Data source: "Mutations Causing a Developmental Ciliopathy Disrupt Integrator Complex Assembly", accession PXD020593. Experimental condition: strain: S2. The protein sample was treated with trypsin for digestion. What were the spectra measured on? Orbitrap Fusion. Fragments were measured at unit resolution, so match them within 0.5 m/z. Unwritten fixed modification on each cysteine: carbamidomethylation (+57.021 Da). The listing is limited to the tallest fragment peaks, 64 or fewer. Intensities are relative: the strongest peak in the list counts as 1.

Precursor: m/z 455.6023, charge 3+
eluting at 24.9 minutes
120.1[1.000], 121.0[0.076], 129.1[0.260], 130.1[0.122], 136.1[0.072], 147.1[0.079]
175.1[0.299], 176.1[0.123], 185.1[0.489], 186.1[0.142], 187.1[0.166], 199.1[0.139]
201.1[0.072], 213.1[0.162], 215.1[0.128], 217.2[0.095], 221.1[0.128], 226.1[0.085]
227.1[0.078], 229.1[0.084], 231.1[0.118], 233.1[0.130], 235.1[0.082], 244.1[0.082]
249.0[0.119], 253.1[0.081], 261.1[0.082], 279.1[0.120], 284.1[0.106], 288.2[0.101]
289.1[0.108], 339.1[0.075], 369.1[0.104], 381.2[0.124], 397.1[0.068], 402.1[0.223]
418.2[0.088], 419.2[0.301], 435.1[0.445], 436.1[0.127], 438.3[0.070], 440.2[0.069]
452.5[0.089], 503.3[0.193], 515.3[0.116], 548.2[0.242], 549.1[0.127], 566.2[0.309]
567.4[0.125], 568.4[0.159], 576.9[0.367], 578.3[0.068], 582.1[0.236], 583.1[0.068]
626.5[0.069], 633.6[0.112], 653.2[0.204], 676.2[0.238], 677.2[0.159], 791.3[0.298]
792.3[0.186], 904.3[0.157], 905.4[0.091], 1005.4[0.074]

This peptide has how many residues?
The peptide is 11 residues long.

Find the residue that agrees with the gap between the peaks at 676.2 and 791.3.
That is a gap of 115.1, so it matches aspartate (D) (residue mass 115.0).

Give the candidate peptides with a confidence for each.
1) VLFTLDKLPYR	99%

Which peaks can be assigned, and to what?
* 175.1 = y1
* 435.1 = y3
* 548.2 = y4
* 676.2 = y5
* 339.1 = y5++
* 791.3 = y6
* 904.3 = y7
* 452.5 = y7++
* 1005.4 = y8
* 503.3 = y8++
* 576.9 = y9++
* 633.6 = y10++
* 213.1 = b2
* 185.1 = a2
* 120.1 = Imm-F
* 136.1 = Imm-Y
* 436.1 = y3 13C
* 792.3 = y6 13C
* 905.4 = y7 13C

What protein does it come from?
RING-type E3 ubiquitin transferase (CG11414, Q8IGT4, Drosophila melanogaster), residues 94 to 104 (other genes whose proteins hold it: 1).

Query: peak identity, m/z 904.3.
Peak m/z 904.3 -> y7: the last 7 residues (LDKLPYR), charge 1+.

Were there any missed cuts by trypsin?
After K7; 1 in total.